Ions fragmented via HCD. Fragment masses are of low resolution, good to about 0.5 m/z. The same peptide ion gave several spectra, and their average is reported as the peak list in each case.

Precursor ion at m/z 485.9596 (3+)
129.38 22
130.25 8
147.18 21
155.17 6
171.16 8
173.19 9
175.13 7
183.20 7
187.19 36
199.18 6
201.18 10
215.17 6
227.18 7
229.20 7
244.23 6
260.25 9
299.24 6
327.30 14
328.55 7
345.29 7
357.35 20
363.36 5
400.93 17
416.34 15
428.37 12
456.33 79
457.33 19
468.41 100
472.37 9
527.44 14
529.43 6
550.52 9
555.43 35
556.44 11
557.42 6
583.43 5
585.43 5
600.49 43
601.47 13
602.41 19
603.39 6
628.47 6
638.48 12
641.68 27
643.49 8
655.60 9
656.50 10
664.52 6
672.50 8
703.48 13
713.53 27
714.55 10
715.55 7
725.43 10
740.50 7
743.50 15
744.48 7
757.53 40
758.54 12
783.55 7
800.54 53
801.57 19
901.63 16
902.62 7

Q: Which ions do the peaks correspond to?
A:
- 147.18: y1 +K
- 260.25: y2 +I
- 357.35: y3 +P
- 600.49: y5 +SR
- 713.53: y6 +I
- 800.54: y7 +S
- 400.93: y7(2+)
- 901.63: y8 +T
- 327.30: b3 +RGI
- 456.33: b4 +E
- 555.43: b5 +V
- 656.50: b6 +T
- 743.50: b7 +S
- 472.37: b9(2+) +IS
- 550.52: b10(2+) +R
- 655.60: b12(2+) +PI
- 583.43: y5-NH3
- 783.55: y7-NH3
- 638.48: b6-H2O
- 725.43: b7-H2O
- 363.36: b7-H2O(2+)
- 299.24: a3
- 527.44: a5
- 457.33: b4 M+1
- 556.44: b5 M+1
- 601.47: y5 M+1
- 714.55: y6 M+1
- 744.48: b7 M+1
- 801.57: y7 M+1
- 902.62: y8 M+1

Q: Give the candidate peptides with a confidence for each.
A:
1) RGIEVTSISRPIK, probability 0.99

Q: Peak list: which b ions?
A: b3, b4, b5, b6, b7, b9, b10 and b12.

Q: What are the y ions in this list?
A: y1, y2, y3, y5, y6, y7 and y8.

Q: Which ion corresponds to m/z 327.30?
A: That's b3 at m/z 327.30, in other words the first 3 residues (RGI), charge 1+.